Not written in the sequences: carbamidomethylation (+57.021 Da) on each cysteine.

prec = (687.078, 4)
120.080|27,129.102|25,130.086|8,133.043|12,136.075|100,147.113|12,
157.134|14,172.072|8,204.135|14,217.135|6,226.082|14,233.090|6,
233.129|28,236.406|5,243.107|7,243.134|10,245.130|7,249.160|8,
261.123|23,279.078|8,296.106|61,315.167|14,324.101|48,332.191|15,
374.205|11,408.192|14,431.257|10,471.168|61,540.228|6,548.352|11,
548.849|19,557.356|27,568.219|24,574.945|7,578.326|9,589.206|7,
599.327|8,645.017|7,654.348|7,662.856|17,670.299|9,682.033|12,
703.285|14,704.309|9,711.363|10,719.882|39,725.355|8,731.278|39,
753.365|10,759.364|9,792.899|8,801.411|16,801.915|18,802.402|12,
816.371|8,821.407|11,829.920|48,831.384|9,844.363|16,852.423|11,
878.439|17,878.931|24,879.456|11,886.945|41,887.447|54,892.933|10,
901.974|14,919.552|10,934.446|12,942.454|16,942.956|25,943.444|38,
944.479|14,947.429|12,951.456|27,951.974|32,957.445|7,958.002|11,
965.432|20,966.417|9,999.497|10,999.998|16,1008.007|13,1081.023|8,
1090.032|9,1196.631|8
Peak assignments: {"Imm-F": 120.080, "y1-H2O": 129.102, "y1-NH3": 130.086, "a1": 133.043, "Imm-Y": 136.075, "y1": 147.113, "int. NG": 172.072, "y2": 204.135, "int. PY-CO": 233.129, "int. NQ": 243.107, "int. LE": 243.134, "int. FP": 245.130, "int. PY": 261.123, "a2": 296.106, "y3-NH3": 315.167, "b2": 324.101, "y3": 332.191, "int. PYL": 374.205, "int. YFP": 408.192, "y4": 431.257, "b3": 471.168, "a4": 540.228, "b4": 568.219, "y5": 578.326, "y11-NH3²⁺": 654.348, "y11²⁺": 662.856, "a5": 703.285, "y12-NH3²⁺": 711.363, "y12²⁺": 719.882, "b5": 731.278, "y13-NH3²⁺": 792.899, "y13²⁺": 801.411, "y13²⁺ isotope": 801.915, "a6": 816.371, "y14-NH3²⁺": 821.407, "y14²⁺": 829.920, "b6": 844.363, "y15-NH3²⁺": 878.439, "y15²⁺": 886.945, "y15²⁺ isotope": 887.447, "y8": 919.552, "y16-H2O²⁺": 942.454, "y16-NH3²⁺": 942.956, "y16²⁺": 951.456, "y17-NH3²⁺": 999.497, "y17-NH3²⁺ isotope": 999.998, "y17²⁺": 1008.007, "y18-NH3²⁺": 1081.023, "y10": 1196.631}
Peptide candidates:
1. CYFPYLENGYNQNYGRKFVQGK	99%
Calculated monoisotopic mass: 2744.2806 Da
Explained intensity: 69%
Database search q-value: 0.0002
From protein: Complement factor H (CFH, P08603)
Location: 389-410
Protein's organism: Homo sapiens
Precursor neutral mass: 2744.283 Da

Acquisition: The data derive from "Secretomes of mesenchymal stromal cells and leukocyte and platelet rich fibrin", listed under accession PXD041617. Taxonomy: Homo sapiens. Conditioned media (48 h supplement-free culture or L-PRF), 3 kDa ultrafiltration, BCA assay, 10 µg protein trypsin digested; 0.5 µg peptides on Ultimate 3000 nano-LC with Orbitrap Exploris 480, label-free quantitation. Sample conditions: material: L-PRF conditioned medium; extract: conditioned medium, 3 kDa ultrafiltration. The protein sample was treated with trypsin for digestion. Fragmentation method: HCD.